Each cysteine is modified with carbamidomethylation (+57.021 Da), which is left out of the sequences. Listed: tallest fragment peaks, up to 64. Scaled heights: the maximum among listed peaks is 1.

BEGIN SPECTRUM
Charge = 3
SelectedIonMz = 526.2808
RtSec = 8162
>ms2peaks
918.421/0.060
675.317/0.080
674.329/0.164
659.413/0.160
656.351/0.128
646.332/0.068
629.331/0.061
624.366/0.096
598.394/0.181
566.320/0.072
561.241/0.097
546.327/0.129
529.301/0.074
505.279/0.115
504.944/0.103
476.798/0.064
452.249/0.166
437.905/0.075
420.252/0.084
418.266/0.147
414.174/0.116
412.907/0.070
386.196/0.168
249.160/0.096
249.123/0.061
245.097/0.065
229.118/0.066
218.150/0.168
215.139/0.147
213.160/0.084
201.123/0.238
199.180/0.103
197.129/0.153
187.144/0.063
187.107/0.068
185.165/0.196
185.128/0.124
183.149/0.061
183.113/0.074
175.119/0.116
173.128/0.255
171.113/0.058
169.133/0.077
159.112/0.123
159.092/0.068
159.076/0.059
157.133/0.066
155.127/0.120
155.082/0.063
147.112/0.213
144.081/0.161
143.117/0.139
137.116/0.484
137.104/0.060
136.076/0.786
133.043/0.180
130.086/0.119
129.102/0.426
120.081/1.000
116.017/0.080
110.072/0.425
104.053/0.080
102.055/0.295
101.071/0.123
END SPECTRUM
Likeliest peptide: FEHFLPM[+15.9949]LQTVAK
ID confidence: 0.99
Mods: oxidation on M7; Error: +5.5 ppm; Explained intensity: 50%; Bond coverage: 10 of 12; Source protein: Myosin light polypeptide 6 (MYL6, P60660); Species: Homo sapiens; Precursor neutral mass: 1575.821 Da; Residues whose order the peaks leave open: F1-H3
Annotated peaks: 120.081 (immonium F); 129.102 (y1-H2O); 110.072 (immonium H); 102.055 (immonium E); 201.123 (y2-NH3); 147.112 (y1); 218.150 (y2); 386.196 (b6++); 452.249 (y8++); 674.329 (b5); 659.413 (y6); 418.266 (y4); 546.327 (y5); 101.071 (immonium Q); 159.112 (y3++); 130.086 (y1-NH3); 414.174 (b3); 505.279 (precursor-CH4SO+++ 13C); 504.944 (precursor-CH4SO+++); 561.241 (b4); 420.252 (y8-CH4SO++); 104.053 (immonium M); 529.301 (y5-NH3); 646.332 (a5); 249.123 (a2); 918.421 (b7)

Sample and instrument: The material is from Homo sapiens. Experimental condition: material: prostate tissue (FFPE radical prostatectomy); extract: whole cell protein extract, SAX fractionated; method: Super-SILAC spike-in reference, Q Exactive. MS/MS fragmentation: HCD.